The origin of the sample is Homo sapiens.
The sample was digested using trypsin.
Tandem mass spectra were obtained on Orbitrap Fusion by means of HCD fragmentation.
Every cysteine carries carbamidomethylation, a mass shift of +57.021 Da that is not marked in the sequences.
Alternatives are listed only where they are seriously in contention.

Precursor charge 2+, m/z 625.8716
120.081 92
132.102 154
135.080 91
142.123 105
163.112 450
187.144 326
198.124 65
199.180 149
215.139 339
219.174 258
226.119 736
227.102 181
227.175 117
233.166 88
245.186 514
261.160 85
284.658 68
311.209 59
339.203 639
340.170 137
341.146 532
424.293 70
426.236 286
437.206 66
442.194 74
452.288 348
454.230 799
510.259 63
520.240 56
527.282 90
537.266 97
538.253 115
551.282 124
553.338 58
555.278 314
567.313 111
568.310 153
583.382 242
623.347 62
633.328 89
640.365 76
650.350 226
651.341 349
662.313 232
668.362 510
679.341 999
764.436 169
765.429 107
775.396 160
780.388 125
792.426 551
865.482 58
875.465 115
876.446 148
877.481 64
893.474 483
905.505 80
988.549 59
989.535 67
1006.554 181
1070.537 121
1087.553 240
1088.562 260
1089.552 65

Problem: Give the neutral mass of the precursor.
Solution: First m/z − 1.00728, then × 2: 1249.729 Da.

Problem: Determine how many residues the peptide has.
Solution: A total of 11 residues.

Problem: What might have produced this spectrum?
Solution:
  ITPENLPQILL, 0.99

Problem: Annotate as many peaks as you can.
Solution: y1 (132.10) | a2 (187.14) | b2 (215.14) | y2-H2O (227.18) | y2 (245.19) | LPQ internal (339.20) | PEN internal (341.15) | TPEN internal (442.19) | LPQI internal (452.29) | PENL internal (454.23) | a5 (527.28) | b5-H2O (537.27) | b5-NH3 (538.25) | PENLP internal (551.28) | b5 (555.28) | y5 (583.38) | a6 (640.37) | b6-H2O (650.35) | b6-NH3 (651.34) | b6 (668.36) | PENLPQ internal (679.34) | a8 (865.48) | b8-H2O (875.47) | b8-NH3 (876.45) | b8 (893.47) | b9-H2O (988.55) | b9-NH3 (989.54) | b9 (1006.55)

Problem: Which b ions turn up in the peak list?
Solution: b2, b5, b6, b8 and b9.

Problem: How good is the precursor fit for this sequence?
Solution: We calculate m/z 625.8714, so the error is +0.4 ppm.